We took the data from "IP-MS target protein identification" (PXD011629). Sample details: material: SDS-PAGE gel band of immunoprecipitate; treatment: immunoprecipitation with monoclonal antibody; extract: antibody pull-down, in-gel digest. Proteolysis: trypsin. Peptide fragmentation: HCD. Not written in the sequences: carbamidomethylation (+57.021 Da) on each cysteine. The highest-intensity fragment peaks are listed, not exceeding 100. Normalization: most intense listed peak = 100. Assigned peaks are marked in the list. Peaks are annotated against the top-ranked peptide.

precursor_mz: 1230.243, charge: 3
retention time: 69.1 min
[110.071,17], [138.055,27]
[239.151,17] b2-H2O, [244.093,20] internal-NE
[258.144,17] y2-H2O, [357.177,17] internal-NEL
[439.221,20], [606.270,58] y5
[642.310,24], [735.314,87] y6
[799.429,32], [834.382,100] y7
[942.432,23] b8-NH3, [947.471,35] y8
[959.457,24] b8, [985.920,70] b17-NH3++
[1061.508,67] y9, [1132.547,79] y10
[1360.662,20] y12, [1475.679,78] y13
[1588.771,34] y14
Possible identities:
1. QKQM[Oxidation]GQEIGNELDEQNEIIDDLANLVENTDEK (0.90)
PTMs: oxidation on M4 | Formula: C151H246N42O63S | Bond coverage: 10 of 31 | Residues the ladder does not order: Q1-I8, G9-I18, D21-L22, N28-K32